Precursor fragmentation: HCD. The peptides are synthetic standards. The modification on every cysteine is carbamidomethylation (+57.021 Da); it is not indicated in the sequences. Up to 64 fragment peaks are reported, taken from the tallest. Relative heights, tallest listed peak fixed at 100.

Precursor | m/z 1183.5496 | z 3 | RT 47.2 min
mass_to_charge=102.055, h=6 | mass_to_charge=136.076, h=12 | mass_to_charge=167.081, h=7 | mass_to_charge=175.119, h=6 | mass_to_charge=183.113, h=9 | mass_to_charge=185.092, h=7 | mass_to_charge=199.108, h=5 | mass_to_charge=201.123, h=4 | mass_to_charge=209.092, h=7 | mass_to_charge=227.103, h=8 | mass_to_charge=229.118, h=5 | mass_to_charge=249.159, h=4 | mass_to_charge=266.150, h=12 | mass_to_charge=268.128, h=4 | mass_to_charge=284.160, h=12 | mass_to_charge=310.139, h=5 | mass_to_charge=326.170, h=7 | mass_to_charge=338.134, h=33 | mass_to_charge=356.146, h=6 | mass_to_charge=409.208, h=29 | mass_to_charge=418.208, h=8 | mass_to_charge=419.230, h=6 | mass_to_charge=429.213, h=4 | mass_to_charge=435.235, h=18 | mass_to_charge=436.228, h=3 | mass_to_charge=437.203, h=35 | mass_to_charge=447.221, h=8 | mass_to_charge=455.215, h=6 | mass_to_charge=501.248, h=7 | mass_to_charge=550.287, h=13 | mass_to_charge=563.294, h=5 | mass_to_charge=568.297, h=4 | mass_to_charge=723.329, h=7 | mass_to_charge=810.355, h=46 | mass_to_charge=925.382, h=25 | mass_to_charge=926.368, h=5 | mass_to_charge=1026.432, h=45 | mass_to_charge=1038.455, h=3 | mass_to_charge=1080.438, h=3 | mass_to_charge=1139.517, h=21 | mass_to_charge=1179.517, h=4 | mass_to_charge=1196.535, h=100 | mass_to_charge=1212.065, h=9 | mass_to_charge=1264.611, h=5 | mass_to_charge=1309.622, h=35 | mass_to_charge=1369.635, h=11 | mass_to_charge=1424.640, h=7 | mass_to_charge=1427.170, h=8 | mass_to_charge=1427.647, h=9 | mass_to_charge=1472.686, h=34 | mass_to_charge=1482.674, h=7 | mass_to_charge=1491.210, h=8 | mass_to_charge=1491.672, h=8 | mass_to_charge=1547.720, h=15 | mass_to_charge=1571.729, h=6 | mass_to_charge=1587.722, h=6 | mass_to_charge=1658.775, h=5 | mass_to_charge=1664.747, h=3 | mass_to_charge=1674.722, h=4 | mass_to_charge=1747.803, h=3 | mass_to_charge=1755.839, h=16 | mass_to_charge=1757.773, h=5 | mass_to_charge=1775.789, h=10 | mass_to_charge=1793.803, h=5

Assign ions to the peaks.
175.119 → y_1
435.235 → y_3
563.294 → y_4
723.329 → y_5
810.355 → y_6
925.382 → y_7
1026.432 → y_8
1139.517 → y_9
1196.535 → y_10
1309.622 → y_11
1472.686 → y_12
1658.775 → y_14
1755.839 → y_15
1212.065 → y_20++
1369.635 → y_23++
1547.720 → y_26++
227.103 → b_2
356.146 → b_3
455.215 → b_4
568.297 → b_5
1793.803 → b_15
418.208 → y_3-NH3
1179.517 → y_10-NH3
1482.674 → y_25-NH3++
209.092 → b_2-H2O
338.134 → b_3-H2O
437.203 → b_4-H2O
550.287 → b_5-H2O
1264.611 → b_11-H2O
1424.640 → b_12-H2O
1587.722 → b_13-H2O
1775.789 → b_15-H2O
102.055 → a_1
199.108 → a_2
167.081 → int PS-H2O
183.113 → int SL-H2O
185.092 → int PS
201.123 → int SL
229.118 → int EV
266.150 → int PSV-H2O
284.160 → int PSV
326.170 → int PEV
447.221 → int PSVY
136.076 → imm(Y)

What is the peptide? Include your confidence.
{"EPEVLQDSLDRCYSTPSVYLGLTDSCQPYR": 0.99}

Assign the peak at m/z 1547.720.
m/z 1547.720 corresponds to y_26++, i.e. the last 26 residues (LQDSLDRCYSTPSVYLGLTDSCQPYR), charge 2+.